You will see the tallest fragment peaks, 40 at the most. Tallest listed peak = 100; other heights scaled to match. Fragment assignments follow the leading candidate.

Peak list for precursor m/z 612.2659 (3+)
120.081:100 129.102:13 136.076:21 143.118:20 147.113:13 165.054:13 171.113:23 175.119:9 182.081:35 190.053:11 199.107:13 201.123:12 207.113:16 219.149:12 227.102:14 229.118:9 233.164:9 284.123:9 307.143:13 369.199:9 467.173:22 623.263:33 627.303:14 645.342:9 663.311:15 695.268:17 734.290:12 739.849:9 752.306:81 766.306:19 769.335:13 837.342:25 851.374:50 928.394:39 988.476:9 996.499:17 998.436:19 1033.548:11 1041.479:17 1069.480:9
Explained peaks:
ion	m/z
Imm-F	120.081
y1-H2O	129.102
a2	143.118
y1	147.113
b2	171.113
internal VE-CO	201.123
internal VE	229.118
y2	307.143
y3	467.173
y4	623.263
b6	695.268
y5-H2O	734.290
y5	752.306
b7	766.306
b8	837.342
y6	851.374
y7	998.436
y8	1069.480
Assignment: AVM[Oxidation]DDFAAFVEK[Formyl]C[Carbamidomethyl]C[Carbamidomethyl]K
Est. probability: 90%
Modified residues: oxidation on M3, formylation on K12, carbamidomethylation on C13 and carbamidomethylation on C14
Formula: C78H119N19O26S3
Calculated monoisotopic mass: 1833.7736 Da
Precursor error: +1.2 ppm
Bond coverage: 10 of 14
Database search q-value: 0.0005
Protein match: Albumin (ALB, P02768)
Protein positions: 570-584
Neutral mass: 1833.776 Da

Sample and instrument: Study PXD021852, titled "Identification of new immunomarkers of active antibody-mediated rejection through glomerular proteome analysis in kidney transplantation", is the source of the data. Source species: Homo sapiens. Experimental condition: material: laser-microdissected glomeruli from FFPE kidney allograft biopsy. The protein sample was treated with trypsin for digestion. Run on Orbitrap Fusion Lumos.